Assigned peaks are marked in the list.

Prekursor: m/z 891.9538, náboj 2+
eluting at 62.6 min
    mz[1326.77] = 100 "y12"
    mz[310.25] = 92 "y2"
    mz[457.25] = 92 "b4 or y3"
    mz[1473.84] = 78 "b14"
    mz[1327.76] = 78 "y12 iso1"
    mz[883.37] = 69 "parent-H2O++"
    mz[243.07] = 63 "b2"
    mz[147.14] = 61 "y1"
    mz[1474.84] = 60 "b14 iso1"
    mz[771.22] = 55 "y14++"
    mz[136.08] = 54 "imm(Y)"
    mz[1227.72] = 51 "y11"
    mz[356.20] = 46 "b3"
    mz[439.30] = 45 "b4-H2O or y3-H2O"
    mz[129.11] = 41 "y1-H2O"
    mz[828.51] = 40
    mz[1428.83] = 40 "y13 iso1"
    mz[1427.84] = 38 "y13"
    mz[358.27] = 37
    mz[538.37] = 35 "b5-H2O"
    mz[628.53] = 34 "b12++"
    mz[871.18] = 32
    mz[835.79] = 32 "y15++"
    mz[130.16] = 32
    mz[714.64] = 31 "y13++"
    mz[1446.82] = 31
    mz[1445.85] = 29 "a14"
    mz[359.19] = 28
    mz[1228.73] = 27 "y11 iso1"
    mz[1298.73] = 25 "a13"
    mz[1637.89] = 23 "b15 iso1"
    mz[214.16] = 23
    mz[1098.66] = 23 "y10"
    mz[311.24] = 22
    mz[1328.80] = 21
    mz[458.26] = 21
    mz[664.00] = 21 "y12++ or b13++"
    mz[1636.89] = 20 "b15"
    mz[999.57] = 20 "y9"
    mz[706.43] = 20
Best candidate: [+42.0106]-AELTVEVRGSNGAFYK
How sure: 99%
Modifications: acetylation on the N-terminus
Share of listed intensity explained: 82%
Species: Homo sapiens
Neutral mass: 1781.893 Da
Order taken from the database: R8-G12, A13-F14

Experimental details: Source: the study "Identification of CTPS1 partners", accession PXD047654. Sample organism: Homo sapiens. Protease for the digest: trypsin. Recorded with HCD fragmentation (instrument: Orbitrap Fusion). The fragment scans are low resolution (about ±0.5 m/z).